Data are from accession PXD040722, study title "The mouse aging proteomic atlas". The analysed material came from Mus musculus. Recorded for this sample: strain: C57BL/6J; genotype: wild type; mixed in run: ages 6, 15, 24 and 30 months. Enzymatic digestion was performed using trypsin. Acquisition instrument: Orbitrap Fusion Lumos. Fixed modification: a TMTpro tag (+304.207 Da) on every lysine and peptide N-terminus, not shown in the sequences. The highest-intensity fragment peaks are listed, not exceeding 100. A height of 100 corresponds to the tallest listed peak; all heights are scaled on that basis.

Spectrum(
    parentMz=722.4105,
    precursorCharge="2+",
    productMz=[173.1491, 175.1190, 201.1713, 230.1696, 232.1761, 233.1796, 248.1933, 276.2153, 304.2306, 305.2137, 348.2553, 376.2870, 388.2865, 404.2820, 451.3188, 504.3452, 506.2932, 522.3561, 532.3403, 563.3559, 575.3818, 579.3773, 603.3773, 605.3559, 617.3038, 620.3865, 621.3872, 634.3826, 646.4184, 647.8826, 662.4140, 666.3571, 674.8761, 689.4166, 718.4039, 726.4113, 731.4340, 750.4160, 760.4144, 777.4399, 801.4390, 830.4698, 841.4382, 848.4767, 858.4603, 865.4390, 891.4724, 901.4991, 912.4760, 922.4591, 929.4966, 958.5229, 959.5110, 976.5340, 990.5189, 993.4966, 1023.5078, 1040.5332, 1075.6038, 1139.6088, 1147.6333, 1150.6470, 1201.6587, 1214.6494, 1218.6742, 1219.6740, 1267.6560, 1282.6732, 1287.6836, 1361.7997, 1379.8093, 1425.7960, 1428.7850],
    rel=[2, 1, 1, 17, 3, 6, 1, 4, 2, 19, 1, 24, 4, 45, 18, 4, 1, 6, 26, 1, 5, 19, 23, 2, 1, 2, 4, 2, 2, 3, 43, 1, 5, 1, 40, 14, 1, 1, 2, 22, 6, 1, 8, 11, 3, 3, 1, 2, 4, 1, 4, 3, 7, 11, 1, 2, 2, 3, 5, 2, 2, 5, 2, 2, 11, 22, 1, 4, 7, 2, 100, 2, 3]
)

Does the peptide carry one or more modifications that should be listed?
Yes. Modification entry: deamidation on N4 and oxidation on M5.

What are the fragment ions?
y1 451.3188; y2 522.3561; y3 579.3773; y4 726.4113; y5 841.4382; y6 912.4760; y7 1040.5332; b1 404.2820; b2 532.3403; b3 603.3773; b4 718.4039; b5 865.4390; b6 922.4591; b7 993.4966; y4-CH4SO 662.4140; y5-CH4SO 777.4399; y6-CH4SO 848.4767; y7-CH4SO 976.5340; y7-NH3 1023.5078; b5-CH4SO 801.4390; b6-CH4SO 858.4603; b7-CH4SO 929.4966; a1 376.2870; a2 504.3452; a3 575.3818; cleaved tag 305.2137

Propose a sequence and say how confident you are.
#1 VQAN[Deamidated]M[Oxidation]GAK, 0.99

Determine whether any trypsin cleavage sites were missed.
Missed cleavages: none.

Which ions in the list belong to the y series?
y1, y2, y3, y4, y5, y6 and y7.

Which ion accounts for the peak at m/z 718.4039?
The peak at m/z 718.4039 is the ion b4, which here means the first 4 residues (VQAN), charge 1+.